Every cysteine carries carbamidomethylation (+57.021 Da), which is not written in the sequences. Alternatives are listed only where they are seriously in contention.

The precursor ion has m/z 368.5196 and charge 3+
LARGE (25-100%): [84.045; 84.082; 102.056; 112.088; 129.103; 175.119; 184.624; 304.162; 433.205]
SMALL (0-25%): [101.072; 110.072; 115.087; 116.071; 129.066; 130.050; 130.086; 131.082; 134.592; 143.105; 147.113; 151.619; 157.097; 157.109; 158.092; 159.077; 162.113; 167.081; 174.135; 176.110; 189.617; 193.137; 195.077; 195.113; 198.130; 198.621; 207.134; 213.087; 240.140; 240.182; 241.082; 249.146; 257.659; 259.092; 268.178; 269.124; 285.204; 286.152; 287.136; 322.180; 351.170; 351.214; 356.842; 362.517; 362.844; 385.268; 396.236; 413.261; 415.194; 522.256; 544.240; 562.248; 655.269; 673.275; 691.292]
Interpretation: RKQEEEER
P(correct): 0.99
Next best: none found
Share of listed intensity explained: 61%
Bonds covered: 6 of 7
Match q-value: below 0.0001
Protein's organism: Homo sapiens
Neutral mass: 1102.537 Da
Explained peaks:
84.045,imm E-H2O
175.119,y1
102.056,imm E
84.082,imm K-NH3
304.162,y2
112.088,imm R-NH3
433.205,y3
285.204,b2
101.072,imm Q
562.248,y4
158.092,y1-NH3
157.109,y1-H2O
396.236,b3-NH3
362.844,prec-NH3^3
268.178,b2-NH3
544.240,y4-H2O
415.194,y3-H2O
198.621,b3-NH3^2
198.130,b3-H2O^2
691.292,y5
413.261,b3
207.134,b3^2
286.152,y2-H2O
143.105,b2^2
362.517,prec-H2O^3
287.136,y2-NH3
673.275,y5-H2O
134.592,b2-NH3^2
385.268,a3

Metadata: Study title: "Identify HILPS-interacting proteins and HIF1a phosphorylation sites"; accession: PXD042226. The sample was obtained from Homo sapiens. Experimental condition: material: in vitro kinase reaction (recombinant GST-HIF1a); treatment: kinase: PLK1 T210D (active). Digest: trypsin. The peptide ions were fragmented by HCD; the mass spectrometer was Q Exactive.